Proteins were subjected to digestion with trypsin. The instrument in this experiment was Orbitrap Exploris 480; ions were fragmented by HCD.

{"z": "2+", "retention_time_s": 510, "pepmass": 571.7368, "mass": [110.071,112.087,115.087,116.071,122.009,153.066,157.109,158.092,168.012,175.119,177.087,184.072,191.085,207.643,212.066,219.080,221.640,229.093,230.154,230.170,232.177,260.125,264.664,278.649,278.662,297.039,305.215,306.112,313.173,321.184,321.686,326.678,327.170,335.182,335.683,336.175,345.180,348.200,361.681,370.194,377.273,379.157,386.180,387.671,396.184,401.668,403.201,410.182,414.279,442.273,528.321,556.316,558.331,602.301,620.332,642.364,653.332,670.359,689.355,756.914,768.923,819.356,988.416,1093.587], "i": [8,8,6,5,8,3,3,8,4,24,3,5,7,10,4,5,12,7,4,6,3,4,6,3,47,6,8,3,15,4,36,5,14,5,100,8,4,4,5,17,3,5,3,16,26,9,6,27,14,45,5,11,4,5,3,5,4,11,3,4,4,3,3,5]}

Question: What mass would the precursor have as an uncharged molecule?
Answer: 1141.459 Da. Working: subtract the proton mass 1.00728 from the m/z, then multiply by 2.

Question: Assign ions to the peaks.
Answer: {"imm H": 110.071, "y2": 177.087, "y3-CH4SO": 260.125, "whole tag": 305.215, "y3-H2O": 306.112, "b4-NH3²⁺": 401.668, "b4²⁺": 410.182, "a1": 414.279, "b1": 442.273, "a2": 528.321, "b2": 556.316, "a3": 642.364, "b3-NH3": 653.332, "b3": 670.359, "b4": 819.356}

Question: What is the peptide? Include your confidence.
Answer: [+304.2071]-HNNC[+45.9877]M[+15.9949]AS, confident

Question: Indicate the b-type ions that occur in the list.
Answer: b1, b2, b3 and b4.

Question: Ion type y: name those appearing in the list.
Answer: y2.

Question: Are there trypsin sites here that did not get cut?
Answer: None were missed.

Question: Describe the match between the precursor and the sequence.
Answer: theoretical_mz=571.7392; error=-4.3 ppm.